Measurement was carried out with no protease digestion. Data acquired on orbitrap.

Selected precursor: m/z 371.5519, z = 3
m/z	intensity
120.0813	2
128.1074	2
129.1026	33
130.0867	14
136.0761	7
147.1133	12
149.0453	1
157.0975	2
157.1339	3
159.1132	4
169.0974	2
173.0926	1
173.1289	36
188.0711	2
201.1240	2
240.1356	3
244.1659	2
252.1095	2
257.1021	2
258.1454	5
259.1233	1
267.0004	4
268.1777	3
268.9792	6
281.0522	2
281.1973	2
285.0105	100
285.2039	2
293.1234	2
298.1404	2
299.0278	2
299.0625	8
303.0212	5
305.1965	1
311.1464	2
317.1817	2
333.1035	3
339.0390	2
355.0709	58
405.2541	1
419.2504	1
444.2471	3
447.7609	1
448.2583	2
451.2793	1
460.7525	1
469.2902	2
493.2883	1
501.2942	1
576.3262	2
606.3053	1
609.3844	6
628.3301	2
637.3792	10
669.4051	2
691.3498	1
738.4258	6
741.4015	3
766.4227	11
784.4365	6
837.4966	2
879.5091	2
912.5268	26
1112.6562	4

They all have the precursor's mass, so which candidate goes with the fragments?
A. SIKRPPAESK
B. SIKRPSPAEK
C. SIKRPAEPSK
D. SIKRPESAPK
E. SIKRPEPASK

The answer is SIKRPSPAEK, option B. Matched fragment ions of the b and y series: 6 for A, 9 for B, 6 for C, 6 for D and 6 for E.

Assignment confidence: very strong, 99%
Assigned peaks: y1-H2O at 129.1026; y1-NH3 at 130.0867; y1 at 147.1133; a2 at 173.1289; b2 at 201.1240; y2-H2O at 258.1454; PAE internal at 298.1404; b8²⁺ at 419.2504; y4 at 444.2471; y8-H2O²⁺ at 447.7609; y8-NH3²⁺ at 448.2583; KRPS internal at 469.2902; y6 at 628.3301; b6 at 669.4051; y7-H2O at 766.4227; y7 at 784.4365; b8 at 837.4966; y8 at 912.5268